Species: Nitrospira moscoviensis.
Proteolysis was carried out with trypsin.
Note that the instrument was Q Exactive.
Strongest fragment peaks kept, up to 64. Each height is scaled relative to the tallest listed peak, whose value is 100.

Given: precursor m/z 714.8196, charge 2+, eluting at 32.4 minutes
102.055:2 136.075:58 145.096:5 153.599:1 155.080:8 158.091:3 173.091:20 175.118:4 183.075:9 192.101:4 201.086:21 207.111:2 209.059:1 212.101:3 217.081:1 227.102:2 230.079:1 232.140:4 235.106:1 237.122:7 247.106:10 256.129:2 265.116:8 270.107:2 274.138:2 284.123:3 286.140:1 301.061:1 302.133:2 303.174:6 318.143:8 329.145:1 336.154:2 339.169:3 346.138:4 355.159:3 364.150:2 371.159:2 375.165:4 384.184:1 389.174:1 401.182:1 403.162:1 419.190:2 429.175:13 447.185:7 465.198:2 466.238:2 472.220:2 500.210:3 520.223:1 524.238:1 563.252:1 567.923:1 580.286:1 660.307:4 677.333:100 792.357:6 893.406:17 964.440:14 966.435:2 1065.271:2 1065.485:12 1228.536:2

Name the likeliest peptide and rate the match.
EAYTATDPNYAGR
Match confidence: 99%

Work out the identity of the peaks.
{"102.055": "a1", "136.075": "imm. Y", "158.091": "y1-NH3", "173.091": "a2", "175.118": "y1", "183.075": "b2-H2O", "201.086": "b2", "207.111": "int(AY-CO)", "212.101": "int(PN)", "217.081": "int(TD)", "232.140": "y2", "235.106": "int(AY)", "237.122": "int(YT-CO)", "247.106": "int(YT-H2O)", "256.129": "int(TAT-H2O)", "265.116": "int(YT)", "274.138": "int(TAT)", "303.174": "y3", "336.154": "a3", "339.169": "y6++", "346.138": "b3-H2O", "364.150": "b3", "375.165": "int(PNY)", "447.185": "b4-H2O", "465.198": "b4", "466.238": "y4", "524.238": "y10-H2O++", "563.252": "y5-NH3", "580.286": "y5", "660.307": "y6-NH3", "677.333": "y6", "792.357": "y7", "893.406": "y8", "964.440": "y9", "1065.485": "y10", "1228.536": "y11"}

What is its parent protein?
S-transferase (yqjG, A0A0K2GH94), residues 105 to 117.

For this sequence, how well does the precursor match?
The m/z calculates to 714.8231, so the error is -4.9 ppm.

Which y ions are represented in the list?
y1, y2, y3, y4, y5, y6, y7, y8, y9, y10 and y11.